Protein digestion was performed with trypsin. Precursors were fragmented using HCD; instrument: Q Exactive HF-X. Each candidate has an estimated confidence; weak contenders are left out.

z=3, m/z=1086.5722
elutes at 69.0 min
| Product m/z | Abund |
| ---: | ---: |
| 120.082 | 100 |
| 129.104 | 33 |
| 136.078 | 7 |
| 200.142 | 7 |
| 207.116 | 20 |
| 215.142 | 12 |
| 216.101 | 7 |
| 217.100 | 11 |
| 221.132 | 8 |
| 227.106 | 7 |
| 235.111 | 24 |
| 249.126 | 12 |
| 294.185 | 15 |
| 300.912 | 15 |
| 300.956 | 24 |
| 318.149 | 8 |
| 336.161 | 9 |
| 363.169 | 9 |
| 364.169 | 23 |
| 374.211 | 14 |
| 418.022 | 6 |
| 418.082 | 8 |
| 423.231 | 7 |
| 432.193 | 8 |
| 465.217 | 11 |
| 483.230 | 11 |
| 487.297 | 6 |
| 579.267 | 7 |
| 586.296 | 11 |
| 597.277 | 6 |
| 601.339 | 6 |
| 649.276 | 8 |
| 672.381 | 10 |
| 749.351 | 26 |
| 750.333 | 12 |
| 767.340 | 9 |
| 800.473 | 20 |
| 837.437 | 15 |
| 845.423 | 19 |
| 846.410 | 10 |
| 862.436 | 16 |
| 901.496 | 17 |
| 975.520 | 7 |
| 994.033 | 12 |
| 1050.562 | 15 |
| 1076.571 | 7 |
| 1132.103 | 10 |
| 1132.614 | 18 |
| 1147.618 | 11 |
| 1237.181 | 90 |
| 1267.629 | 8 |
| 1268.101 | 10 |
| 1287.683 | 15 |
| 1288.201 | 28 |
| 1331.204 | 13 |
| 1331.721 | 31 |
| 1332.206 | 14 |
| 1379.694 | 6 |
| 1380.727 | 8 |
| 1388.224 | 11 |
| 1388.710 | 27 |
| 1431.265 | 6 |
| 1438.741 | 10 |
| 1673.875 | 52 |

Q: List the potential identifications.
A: FSFTNSTPLYINAKPWGSVATILYYEFK [0.99]

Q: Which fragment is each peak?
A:
120.082: Imm-F
129.104: y1-H2O
136.078: Imm-Y
200.142: internal-AK
207.116: a2
215.142: internal-TI
216.101: internal-TN
217.100: b2-H2O
221.132: internal-FT-CO
235.111: b2
249.126: internal-FT
294.185: y2
318.149: internal-SFT-H2O
336.161: internal-SFT
363.169: internal-FTN
364.169: b3-H2O
374.211: internal-PLY
423.231: y3
465.217: b4-H2O
483.230: b4
487.297: internal-PLYI
579.267: b5-H2O
586.296: y4
597.277: b5
601.339: internal-PLYIN
672.381: internal-PLYINA
749.351: y5
767.340: b7-H2O
837.437: y14^2
845.423: y6-NH3
862.436: y6
901.496: y15^2
975.520: y7
994.033: y17^2
1050.562: y18^2
1076.571: y8
1132.103: y19^2
1132.614: y19^2 isotope
1147.618: y9
1237.181: y21^2
1287.683: y22^2
1331.204: y23^2
1379.694: y24-NH3^2
1388.224: y24^2
1438.741: y25^2
1673.875: y14

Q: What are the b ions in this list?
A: b2, b4 and b5.

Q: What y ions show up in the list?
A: y2, y3, y4, y5, y6, y7, y8, y9, y14, y15, y17, y18, y19, y21, y22, y23, y24 and y25.